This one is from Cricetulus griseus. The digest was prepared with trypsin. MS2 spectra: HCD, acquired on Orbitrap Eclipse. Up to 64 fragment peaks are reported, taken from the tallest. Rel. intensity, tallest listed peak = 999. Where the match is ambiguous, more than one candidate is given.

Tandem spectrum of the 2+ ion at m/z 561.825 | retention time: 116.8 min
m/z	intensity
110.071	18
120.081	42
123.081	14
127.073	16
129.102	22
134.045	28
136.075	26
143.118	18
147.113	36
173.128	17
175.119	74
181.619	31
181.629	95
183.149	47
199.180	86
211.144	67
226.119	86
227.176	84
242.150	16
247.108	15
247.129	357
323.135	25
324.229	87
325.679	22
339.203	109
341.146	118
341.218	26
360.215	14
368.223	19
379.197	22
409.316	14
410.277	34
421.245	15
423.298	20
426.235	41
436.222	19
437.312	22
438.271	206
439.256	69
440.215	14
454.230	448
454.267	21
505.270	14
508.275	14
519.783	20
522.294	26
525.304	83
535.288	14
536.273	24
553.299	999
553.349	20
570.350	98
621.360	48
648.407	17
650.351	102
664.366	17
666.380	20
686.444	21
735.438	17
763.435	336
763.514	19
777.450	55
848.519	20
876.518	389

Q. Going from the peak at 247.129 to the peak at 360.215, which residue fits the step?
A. Between the peaks lies a gap of 113.086, matching leucine or isoleucine (L/I), for which the residue mass is 113.084.

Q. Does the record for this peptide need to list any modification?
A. No, there is none to report.

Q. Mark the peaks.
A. 134.045 y_1 +D | 247.129 y_2 +I | 360.215 y_3 +L | 570.350 y_5 +PI | 341.146 b_3 +DPQ | 454.230 b_4 +L | 553.299 b_5 +V | 650.351 b_6 +P | 763.435 b_7 +I | 876.518 b_8 +L | 323.135 b_3-H2O | 436.222 b_4-H2O | 535.288 b_5-H2O | 536.273 b_5-NH3 | 426.235 a_4 | 525.304 a_5 | 735.438 a_7 | 848.519 a_8 | 183.149 internal PI-CO | 199.180 internal IL-CO | 211.144 internal PI | 226.119 internal PQ | 227.176 internal IL | 242.150 internal QL | 324.229 internal PIL | 339.203 internal PQL | 341.218 internal QLV | 423.298 internal LVPI | 437.312 internal PILI | 438.271 internal PQLV | 648.407 internal PQLVPI

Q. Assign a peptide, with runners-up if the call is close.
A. DPQLVPILID (confident, 99%)

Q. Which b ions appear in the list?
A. b3, b4, b5, b6, b7 and b8.

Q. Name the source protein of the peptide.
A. Sterol-4-alpha-carboxylate 3-dehydrogenase, decarboxylating (Nsdhl, A0A8C2M9Y1), residues 193 to 202 (not unique: other genes encoding it, 2).

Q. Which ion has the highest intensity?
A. That peak, m/z 553.299, is b_5: the first 5 residues (DPQLV), charge 1+.